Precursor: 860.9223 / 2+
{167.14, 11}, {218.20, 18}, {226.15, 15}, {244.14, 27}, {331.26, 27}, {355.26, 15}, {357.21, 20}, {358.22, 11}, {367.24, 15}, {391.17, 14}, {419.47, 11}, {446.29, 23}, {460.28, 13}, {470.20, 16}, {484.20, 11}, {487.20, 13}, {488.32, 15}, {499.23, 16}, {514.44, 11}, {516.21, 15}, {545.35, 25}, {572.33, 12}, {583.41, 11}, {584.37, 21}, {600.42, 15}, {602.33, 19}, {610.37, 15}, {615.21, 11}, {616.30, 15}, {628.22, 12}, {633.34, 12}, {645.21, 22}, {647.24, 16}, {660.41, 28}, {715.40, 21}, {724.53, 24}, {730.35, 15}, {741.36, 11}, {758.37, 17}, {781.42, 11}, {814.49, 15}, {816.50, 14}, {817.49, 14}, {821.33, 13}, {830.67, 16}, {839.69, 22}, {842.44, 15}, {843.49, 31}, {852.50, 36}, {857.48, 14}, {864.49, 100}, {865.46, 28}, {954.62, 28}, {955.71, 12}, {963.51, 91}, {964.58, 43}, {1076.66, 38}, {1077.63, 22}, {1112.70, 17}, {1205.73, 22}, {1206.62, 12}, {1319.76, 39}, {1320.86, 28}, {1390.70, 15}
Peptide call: (+43.01)-DDKNEIVGFDVDLAK 85%; alternatively another sequence or form 15%
Bonds covered: 11 of 14
Interpreted peaks: 218.20 = y2, 331.26 = y3, 446.29 = y4, 488.32 = a4, 499.23 = b4-NH3, 516.21 = b4, 545.35 = y5, 628.22 = b5-NH3, 645.21 = b5, 660.41 = y6, 724.53 = y13++, 730.35 = a6, 741.36 = b6-NH3, 758.37 = b6, 857.48 = b7, 864.49 = y8, 865.46 = y8 M+1, 963.51 = y9, 964.58 = y9 M+1, 1076.66 = y10, 1077.63 = y10 M+1, 1205.73 = y11, 1206.62 = y11 M+1, 1319.76 = y12, 1320.86 = y12 M+1, 1390.70 = b12

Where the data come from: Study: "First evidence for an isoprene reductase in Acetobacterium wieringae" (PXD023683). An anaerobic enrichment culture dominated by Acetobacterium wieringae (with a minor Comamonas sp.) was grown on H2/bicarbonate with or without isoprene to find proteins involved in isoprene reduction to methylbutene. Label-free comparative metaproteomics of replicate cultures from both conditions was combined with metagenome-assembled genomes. Conditions of this sample: organism: enrichment culture (Acetobacterium wieringae and Comamonas sp.); material: cells; medium: H2/bicarbonate minimal medium; treatment: no isoprene; time: 10 days. The proteins had been digested by trypsin. These are HCD spectra acquired on Orbitrap Fusion Lumos. Expect fragment mass errors of up to 0.5 m/z.